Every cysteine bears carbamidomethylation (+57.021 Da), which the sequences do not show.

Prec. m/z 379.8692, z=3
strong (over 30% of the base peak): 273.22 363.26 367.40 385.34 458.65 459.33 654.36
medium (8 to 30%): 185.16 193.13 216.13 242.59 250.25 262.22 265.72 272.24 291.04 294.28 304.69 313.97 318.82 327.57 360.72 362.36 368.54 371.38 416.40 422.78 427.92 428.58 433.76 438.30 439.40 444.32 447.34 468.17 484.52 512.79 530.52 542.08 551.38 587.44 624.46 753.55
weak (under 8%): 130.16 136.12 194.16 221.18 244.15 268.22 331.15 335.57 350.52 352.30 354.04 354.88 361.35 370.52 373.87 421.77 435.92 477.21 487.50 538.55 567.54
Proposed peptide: DR[+10.0083]GEWVISR[+10.0083] (confidence 99%)
Calculated monoisotopic mass: 1136.5841 Da; Precursor mass error: +1.4 ppm; Intensity explained: 19%; Bond coverage: 4 of 8; Precursor neutral mass: 1136.586 Da
Fragment annotation:
- y1, 185.16
- y2, 272.24
- y3, 385.34
- y4, 484.52
- y4++, 242.59
- b5, 654.36
- b6, 753.55
- b7++, 433.76
- b8++, 477.21

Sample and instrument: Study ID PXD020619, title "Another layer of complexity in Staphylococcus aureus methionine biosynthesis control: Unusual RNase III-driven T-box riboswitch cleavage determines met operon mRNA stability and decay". The sample was prepared from Staphylococcus aureus subsp. aureus str. Newman. Proteolysis: trypsin. For these spectra the fragmentation method was CID. Fragments were measured at unit resolution, so match them within 0.5 m/z.